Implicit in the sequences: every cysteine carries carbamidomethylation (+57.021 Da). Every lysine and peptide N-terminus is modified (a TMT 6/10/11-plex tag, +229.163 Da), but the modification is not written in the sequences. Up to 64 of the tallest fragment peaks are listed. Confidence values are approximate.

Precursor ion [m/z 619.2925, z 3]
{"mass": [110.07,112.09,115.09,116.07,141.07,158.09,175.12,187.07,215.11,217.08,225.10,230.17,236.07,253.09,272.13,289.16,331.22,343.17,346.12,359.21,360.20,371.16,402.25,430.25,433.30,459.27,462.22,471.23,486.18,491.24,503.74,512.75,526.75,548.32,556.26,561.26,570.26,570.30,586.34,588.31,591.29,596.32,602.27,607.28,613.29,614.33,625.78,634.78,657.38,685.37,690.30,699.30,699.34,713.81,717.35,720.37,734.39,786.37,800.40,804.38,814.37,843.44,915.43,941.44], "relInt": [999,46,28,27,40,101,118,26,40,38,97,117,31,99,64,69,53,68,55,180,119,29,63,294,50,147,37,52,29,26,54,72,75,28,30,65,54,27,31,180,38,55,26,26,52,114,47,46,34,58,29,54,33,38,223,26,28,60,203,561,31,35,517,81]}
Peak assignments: y1 +R at 175.12, y3 +GG at 289.16, y4 +A at 360.20, y5 +V at 459.27, y6 +E at 588.31, y7 +E at 717.35, y8 +S at 804.38, y9 +H at 941.44, y9 2+ at 471.23, y14 2+ at 713.81, b1 +E at 359.21, b2 +A at 430.25, b4 +PS at 614.33, b5 +A at 685.37, b6 +D at 800.40, b7 +D at 915.43, b8 2+ +H at 526.75, b9 2+ +S at 570.26, b10 2+ +E at 634.78, b11 2+ +E at 699.30, y1-NH3 at 158.09, y2-NH3 at 215.11, y3-NH3 at 272.13, y4-NH3 at 343.17, y6-H2O at 570.30, y7-H2O at 699.34, y8-H2O at 786.37, y9-H2O 2+ at 462.22, b4-H2O at 596.32, b9-H2O 2+ at 561.26, b10-H2O 2+ at 625.78, b11-H2O 2+ at 690.30, a1 at 331.22, a2 at 402.25, a4 at 586.34, a5 at 657.38, parent-H2O 3+ at 613.29, int AD at 187.07, int SE at 217.08, int HS at 225.10, int DH at 253.09, int SEE at 346.12, int PSAD at 371.16, int PSADD at 486.18, immonium H at 110.07, immonium R-NH3 at 112.09, intact tag at 230.17
First choice: EAPSADDHSEEVAGGR (very strong, 99%)
PTMs: only the fixed ones | Error: +0.5 ppm | Backbone bonds with an ion: 13 of 15 | Protein: Protein suppressor of white apricot (su(w[a]), P12297) | Organism: Drosophila melanogaster | Neutral mass: 1854.856 Da | Residues whose order the peaks leave open: P3-S4

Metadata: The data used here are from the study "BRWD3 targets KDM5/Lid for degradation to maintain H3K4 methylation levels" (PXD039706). The specimen is from Drosophila melanogaster. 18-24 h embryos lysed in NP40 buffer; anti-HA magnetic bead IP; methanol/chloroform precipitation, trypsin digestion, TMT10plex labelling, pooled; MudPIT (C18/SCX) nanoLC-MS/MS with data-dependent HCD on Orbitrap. Sample conditions: material: embryos; time: 18-24 h after egg laying; extract: anti-HA immunoprecipitation; mixed conditions: BRWD3-HA IP and Oregon-R control IP, 3 replicates each. Protease used: trypsin. Spectra from Orbitrap Fusion, fragmentation method HCD.